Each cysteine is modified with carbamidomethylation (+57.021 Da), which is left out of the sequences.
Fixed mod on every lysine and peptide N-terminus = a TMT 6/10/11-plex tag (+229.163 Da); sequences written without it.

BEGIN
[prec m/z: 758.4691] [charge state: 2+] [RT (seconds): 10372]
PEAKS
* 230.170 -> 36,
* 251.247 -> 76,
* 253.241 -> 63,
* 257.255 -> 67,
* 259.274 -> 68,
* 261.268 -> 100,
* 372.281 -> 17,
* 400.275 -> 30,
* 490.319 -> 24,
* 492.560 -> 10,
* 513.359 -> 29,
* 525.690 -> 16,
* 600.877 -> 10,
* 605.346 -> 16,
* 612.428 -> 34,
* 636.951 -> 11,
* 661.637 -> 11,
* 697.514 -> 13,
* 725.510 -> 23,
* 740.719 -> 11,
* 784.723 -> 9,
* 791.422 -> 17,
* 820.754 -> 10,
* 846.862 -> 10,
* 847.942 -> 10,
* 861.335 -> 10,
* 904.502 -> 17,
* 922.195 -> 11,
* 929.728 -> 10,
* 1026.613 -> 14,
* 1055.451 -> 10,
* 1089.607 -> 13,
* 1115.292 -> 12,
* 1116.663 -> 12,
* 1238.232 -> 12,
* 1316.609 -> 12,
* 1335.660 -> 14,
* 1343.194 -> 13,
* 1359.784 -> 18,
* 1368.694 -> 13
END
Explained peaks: {"490.319": "y2", "605.346": "y3", "791.422": "y4", "904.502": "y5", "1116.663": "y7", "400.275": "b2", "513.359": "b3", "612.428": "b4", "725.510": "b5", "1026.613": "b7", "372.281": "a2", "697.514": "a5", "230.170": "whole tag"}
Leading candidate: GLIVLWDNK
P(correct): 99%
Not ruled out: none found
Share of listed intensity explained: 31%
Cleavages seen: 6 of 8
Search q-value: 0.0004
Order not fixed by the main ion series: G1-L2, N8-K9

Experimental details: The sample was prepared from Mytilus galloprovincialis. Experimental condition: run type: fraction series; material: gills; mixed conditions: control, solvent control (acetone) and TDCPP 10 µg/L at 7 and 28 days; extract: high pH reversed-phase peptide fraction; fraction: fraction 8. Digestion protease: trypsin. Instrument: LTQ Orbitrap Elite.